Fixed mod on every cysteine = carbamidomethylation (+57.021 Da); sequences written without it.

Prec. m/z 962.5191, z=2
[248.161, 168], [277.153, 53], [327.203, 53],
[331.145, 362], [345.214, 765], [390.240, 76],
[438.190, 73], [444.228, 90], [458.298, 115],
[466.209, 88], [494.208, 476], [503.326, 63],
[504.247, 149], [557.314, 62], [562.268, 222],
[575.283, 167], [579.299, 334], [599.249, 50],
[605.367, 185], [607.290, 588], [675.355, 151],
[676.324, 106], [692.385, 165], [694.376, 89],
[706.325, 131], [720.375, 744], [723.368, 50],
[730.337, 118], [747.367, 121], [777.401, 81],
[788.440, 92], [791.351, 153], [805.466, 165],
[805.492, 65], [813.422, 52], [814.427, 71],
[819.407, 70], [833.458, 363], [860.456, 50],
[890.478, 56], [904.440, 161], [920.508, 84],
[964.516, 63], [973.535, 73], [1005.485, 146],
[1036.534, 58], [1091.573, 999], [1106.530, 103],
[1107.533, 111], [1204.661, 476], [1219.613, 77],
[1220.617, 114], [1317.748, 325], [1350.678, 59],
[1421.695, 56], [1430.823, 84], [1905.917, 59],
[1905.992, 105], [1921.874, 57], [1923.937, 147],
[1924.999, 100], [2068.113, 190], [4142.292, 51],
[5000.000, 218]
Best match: GCLYILLGNDSIFIPTK
Confidence: 99%
Mods: only the fixed ones
Molecular formula: C89H142N20O25S
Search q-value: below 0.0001
Order not shown by the fragments: G1-L3, S11-I12, T16-K17
Peak identities: 248.161: y2; 277.153: internal LY; 327.203: y3-H2O; 331.145: b3; 345.214: y3; 390.240: internal LYI; 458.298: y4; 466.209: a4; 494.208: b4; 503.326: internal LYIL; 579.299: a5; 605.367: y5; 607.290: b5; 692.385: a6; 720.375: b6; 805.466: a7; 805.492: y7; 833.458: b7; 890.478: b8; 920.508: y8; 1091.573: y10; 1204.661: y11; 1317.748: y12; 1430.823: y13

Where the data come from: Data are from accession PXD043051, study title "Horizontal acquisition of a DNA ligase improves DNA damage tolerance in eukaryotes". Source organism: Adineta vaga. Conditions of this sample: material: whole animal soluble protein extract. Digest: trypsin. Acquisition instrument: timsTOF Pro.